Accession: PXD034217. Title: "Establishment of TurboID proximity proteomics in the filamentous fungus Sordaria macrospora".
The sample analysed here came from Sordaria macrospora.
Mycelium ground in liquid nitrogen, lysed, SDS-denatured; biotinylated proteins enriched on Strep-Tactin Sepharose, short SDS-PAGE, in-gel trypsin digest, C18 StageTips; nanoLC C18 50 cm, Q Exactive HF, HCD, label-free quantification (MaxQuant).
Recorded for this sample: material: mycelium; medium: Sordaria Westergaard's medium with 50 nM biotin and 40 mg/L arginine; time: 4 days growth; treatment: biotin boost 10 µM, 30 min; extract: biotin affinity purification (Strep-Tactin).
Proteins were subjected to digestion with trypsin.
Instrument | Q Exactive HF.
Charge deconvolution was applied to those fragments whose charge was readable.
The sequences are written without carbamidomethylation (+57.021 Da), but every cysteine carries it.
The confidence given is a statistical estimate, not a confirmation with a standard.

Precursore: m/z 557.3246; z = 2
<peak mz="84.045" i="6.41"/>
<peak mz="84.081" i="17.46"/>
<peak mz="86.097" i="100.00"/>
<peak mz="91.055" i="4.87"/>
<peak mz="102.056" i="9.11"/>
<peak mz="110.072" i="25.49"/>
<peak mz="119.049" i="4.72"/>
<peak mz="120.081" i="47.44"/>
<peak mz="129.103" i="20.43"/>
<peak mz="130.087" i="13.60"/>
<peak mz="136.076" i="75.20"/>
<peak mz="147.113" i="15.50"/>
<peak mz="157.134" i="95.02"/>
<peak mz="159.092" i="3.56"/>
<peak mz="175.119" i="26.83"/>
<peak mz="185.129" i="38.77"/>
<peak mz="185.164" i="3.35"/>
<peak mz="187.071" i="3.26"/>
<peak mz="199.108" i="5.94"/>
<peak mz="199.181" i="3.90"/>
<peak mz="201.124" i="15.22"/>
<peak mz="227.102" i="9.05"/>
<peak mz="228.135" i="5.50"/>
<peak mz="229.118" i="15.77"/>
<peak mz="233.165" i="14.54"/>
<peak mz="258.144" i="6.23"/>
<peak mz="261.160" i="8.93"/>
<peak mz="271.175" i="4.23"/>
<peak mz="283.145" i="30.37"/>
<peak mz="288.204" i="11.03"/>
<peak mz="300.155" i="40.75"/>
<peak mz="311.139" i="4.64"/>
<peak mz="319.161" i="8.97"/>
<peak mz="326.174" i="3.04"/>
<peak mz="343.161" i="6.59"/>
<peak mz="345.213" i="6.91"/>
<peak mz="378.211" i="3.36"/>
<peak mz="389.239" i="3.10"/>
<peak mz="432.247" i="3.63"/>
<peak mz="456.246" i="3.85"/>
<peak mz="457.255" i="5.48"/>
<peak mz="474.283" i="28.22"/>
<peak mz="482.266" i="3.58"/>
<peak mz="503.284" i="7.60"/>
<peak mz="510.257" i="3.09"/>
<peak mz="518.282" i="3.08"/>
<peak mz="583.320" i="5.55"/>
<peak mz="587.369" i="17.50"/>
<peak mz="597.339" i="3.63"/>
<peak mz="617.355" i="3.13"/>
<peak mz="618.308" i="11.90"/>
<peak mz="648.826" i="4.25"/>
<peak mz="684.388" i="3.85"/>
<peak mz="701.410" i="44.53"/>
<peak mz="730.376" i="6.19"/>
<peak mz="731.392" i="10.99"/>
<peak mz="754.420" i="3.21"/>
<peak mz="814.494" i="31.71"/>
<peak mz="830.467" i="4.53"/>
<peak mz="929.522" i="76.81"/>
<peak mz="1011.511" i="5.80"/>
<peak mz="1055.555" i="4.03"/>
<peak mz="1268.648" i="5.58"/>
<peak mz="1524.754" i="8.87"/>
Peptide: ALDLNIWLR
Conf.: confident
Modified residues: none
Formula: C52H84N14O13
Mass error: +0.4 ppm
Bonds covered: 7 of 8
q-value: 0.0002
Organism: Sordaria macrospora
Measured neutral mass: 1112.635 Da
Order taken from the database: A1-L2
Fragment ions: 86.097 is imm(L/I) | 157.134 is a2 | 159.092 is imm(W) | 175.119 is y1 | 185.129 is b2 | 201.124 is internal-LD-CO | 228.135 is internal-LN | 229.118 is internal-LD | 271.175 is y2-NH3 | 288.204 is y2 | 300.155 is b3 | 343.161 is internal-DLN | 456.246 is internal-LDLN | 457.255 is y3-NH3 | 474.283 is y3 | 510.257 is b5-NH3 | 587.369 is y4 | 684.388 is y5-NH3 | 701.410 is y5 | 814.494 is y6 | 929.522 is y7